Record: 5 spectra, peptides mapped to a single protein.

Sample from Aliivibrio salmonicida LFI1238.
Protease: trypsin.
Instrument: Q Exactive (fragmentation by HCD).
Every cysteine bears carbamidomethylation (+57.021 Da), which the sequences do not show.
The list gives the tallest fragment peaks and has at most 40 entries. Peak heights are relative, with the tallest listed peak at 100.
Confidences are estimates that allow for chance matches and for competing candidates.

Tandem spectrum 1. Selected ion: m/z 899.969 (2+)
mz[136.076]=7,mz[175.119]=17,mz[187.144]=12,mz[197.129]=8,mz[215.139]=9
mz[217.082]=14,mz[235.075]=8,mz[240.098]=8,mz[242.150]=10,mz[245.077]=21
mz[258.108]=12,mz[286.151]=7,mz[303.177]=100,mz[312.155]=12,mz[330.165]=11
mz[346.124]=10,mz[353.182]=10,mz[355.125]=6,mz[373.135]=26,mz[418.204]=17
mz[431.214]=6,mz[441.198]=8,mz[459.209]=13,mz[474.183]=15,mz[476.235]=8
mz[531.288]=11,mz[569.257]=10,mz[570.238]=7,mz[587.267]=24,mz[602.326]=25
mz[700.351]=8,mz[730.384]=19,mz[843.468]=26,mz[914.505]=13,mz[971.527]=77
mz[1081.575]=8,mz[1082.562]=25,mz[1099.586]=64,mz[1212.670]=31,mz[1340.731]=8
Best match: LTDEQIQGALQALDQR
Posterior probability: 0.99
Identified fragments: 175.119 [y1]; 187.144 [a2]; 197.129 [b2-H2O]; 215.139 [b2]; 217.082 [int(TD)]; 240.098 [int(EQ-H2O)]; 242.150 [int(QI)]; 245.077 [int(DE)]; 258.108 [int(EQ)]; 286.151 [y2-NH3]; 303.177 [y2]; 312.155 [b3-H2O]; 330.165 [b3]; 346.124 [int(TDE)]; 355.125 [int(DEQ-H2O)]; 373.135 [int(DEQ)]; 418.204 [y3]; 431.214 [a4]; 441.198 [b4-H2O]; 459.209 [b4]; 474.183 [int(TDEQ)]; 531.288 [y4]; 569.257 [b5-H2O]; 570.238 [b5-NH3]; 587.267 [b5]; 602.326 [y5]; 700.351 [b6]; 730.384 [y6]; 843.468 [y7]; 914.505 [y8]; 971.527 [y9]; 1081.575 [y10-H2O]; 1082.562 [y10-NH3]; 1099.586 [y10]; 1212.670 [y11]; 1340.731 [y12]

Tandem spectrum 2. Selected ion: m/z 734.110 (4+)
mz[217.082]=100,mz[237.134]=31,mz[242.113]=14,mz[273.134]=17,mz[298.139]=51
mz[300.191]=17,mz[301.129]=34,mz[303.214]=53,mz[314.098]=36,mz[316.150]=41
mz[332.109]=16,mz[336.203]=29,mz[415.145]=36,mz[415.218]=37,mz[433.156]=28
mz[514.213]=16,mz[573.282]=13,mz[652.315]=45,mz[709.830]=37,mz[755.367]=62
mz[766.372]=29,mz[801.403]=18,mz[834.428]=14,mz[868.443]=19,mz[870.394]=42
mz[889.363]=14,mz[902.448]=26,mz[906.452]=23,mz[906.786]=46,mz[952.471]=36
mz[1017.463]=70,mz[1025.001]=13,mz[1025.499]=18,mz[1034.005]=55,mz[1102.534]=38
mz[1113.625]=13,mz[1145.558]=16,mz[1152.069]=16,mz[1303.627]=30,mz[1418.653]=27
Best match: DTDTVVVHYTGTLIDGTKFDSSYDRK
Posterior probability: 0.99
Identified fragments: 217.082 [b2]; 237.134 [int(VH)]; 273.134 [int(HY-CO)]; 298.139 [int(DTV-H2O)]; 300.191 [int(TVV)]; 301.129 [int(HY)]; 303.214 [y2]; 314.098 [b3-H2O]; 316.150 [int(DTV)]; 332.109 [b3]; 336.203 [int(VVH)]; 415.145 [b4-H2O]; 415.218 [int(DTVV)]; 433.156 [b4]; 514.213 [b5-H2O]; 573.282 [y9++]; 652.315 [y11++]; 709.830 [y12++]; 755.367 [y6]; 766.372 [y13++]; 801.403 [y21+++]; 834.428 [y22+++]; 870.394 [y7]; 906.452 [y24+++]; 906.786 [y24+++ 13C]; 952.471 [y17++]; 1017.463 [y8]; 1025.001 [y18-H2O++]; 1025.499 [y18-NH3++]; 1034.005 [y18++]; 1102.534 [y19++]; 1145.558 [y9]; 1152.069 [y20++]; 1303.627 [y11]; 1418.653 [y12]

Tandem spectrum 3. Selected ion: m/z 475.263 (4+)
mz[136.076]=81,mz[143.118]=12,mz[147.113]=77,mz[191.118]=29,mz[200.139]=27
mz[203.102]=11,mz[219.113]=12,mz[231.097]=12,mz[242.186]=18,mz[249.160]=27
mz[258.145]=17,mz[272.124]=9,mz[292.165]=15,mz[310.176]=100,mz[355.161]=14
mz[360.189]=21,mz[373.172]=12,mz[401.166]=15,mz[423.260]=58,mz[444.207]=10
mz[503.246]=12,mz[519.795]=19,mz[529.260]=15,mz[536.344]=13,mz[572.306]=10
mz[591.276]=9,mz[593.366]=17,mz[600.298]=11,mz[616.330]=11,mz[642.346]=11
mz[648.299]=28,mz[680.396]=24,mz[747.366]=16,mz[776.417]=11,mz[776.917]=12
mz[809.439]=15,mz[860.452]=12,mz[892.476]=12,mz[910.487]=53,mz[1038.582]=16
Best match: FAKEDGVIKTESGLLYK
Posterior probability: 0.99
Identified fragments: 136.076 [Y immonium]; 147.113 [y1]; 191.118 [a2]; 200.139 [int(AK)]; 203.102 [int(TE-CO)]; 219.113 [b2]; 231.097 [int(TE)]; 242.186 [int(IK)]; 258.145 [int(KE)]; 272.124 [int(DGV)]; 292.165 [y2-H2O]; 310.176 [y2]; 355.161 [int(KED-H2O)]; 373.172 [int(KED)]; 401.166 [int(EDGV)]; 423.260 [y3]; 444.207 [int(AKED)]; 519.795 [y9++]; 536.344 [y4]; 591.276 [b5]; 593.366 [y5]; 648.299 [b6]; 680.396 [y6]; 747.366 [b7]; 776.417 [y14++]; 776.917 [y14++ 13C]; 809.439 [y7]; 860.452 [b8]; 892.476 [y8-H2O]; 910.487 [y8]; 1038.582 [y9]

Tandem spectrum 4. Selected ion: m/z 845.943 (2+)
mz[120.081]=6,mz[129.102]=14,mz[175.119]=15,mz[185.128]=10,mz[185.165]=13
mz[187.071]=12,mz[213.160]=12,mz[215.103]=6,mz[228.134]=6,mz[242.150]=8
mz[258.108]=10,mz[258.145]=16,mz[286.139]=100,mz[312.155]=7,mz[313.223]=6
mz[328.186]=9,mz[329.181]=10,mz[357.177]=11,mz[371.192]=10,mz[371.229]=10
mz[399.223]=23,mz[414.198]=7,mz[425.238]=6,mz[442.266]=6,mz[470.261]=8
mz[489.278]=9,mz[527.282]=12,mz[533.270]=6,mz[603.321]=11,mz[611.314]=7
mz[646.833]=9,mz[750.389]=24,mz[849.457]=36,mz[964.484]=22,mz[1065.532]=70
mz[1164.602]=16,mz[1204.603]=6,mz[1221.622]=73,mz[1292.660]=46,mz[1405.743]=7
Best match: ADVLAGVTDVFNGKER
Posterior probability: 0.99
Identified fragments: 120.081 [F immonium]; 175.119 [y1]; 185.128 [int(LA)]; 185.165 [int(VL-CO)]; 187.071 [b2]; 213.160 [int(VL)]; 215.103 [int(DV)]; 228.134 [int(AGV)]; 242.150 [int(LAG)]; 258.145 [a3]; 286.139 [b3]; 328.186 [int(DVL)]; 329.181 [int(AGVT)]; 371.229 [a4]; 399.223 [b4]; 442.266 [a5]; 470.261 [b5]; 489.278 [y4]; 527.282 [b6]; 533.270 [y9++]; 603.321 [y5]; 611.314 [y11++]; 646.833 [y12++]; 750.389 [y6]; 849.457 [y7]; 964.484 [y8]; 1065.532 [y9]; 1164.602 [y10]; 1204.603 [y11-NH3]; 1221.622 [y11]; 1292.660 [y12]; 1405.743 [y13]

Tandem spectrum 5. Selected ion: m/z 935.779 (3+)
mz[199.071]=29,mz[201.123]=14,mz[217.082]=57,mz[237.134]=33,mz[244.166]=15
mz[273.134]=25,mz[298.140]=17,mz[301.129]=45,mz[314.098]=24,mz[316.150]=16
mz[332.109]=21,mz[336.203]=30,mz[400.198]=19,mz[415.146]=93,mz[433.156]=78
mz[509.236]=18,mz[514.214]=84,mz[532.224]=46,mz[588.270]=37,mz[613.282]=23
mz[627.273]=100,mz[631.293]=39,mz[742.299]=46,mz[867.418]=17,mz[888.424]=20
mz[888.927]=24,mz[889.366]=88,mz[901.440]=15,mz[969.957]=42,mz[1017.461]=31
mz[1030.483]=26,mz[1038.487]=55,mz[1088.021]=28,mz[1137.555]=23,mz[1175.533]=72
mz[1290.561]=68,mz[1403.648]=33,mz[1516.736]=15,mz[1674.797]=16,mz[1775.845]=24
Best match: DTDTVVVHYTGTLIDGTKFDSSYDR
Posterior probability: 0.99
Identified fragments: 199.071 [b2-H2O]; 201.123 [int(TV)]; 217.082 [b2]; 237.134 [int(VH)]; 273.134 [int(HY-CO)]; 298.140 [int(DTV-H2O)]; 301.129 [int(HY)]; 314.098 [b3-H2O]; 316.150 [int(DTV)]; 332.109 [b3]; 336.203 [int(VVH)]; 400.198 [int(VHY)]; 415.146 [b4-H2O]; 433.156 [b4]; 509.236 [y8++]; 514.214 [b5-H2O]; 532.224 [b5]; 588.270 [y10++]; 613.282 [b6-H2O]; 627.273 [y5]; 631.293 [b6]; 742.299 [y6]; 867.418 [b8]; 888.424 [y16++]; 888.927 [y16++ 13C]; 889.366 [y7]; 969.957 [y17++]; 1017.461 [y8]; 1030.483 [b9]; 1038.487 [y18++]; 1088.021 [y19++]; 1137.555 [y20++]; 1175.533 [y10]; 1290.561 [y11]; 1403.648 [y12]; 1516.736 [y13]; 1674.797 [y15]; 1775.845 [y16]

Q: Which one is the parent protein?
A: Peptidyl-prolyl cis-trans isomerase (fkpA, B6EPR0).

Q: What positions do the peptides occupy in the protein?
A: ADVLAGVTDVFNGKER (85-100), LTDEQIQGALQALDQR (101-116), FAKEDGVIKTESGLLYK (143-159), DTDTVVVHYTGTLIDGTKFDSSYDR (171-195), DTDTVVVHYTGTLIDGTKFDSSYDRK (171-196).

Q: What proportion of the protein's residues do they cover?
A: The coverage comes to 75 of 264 residues, or 28%.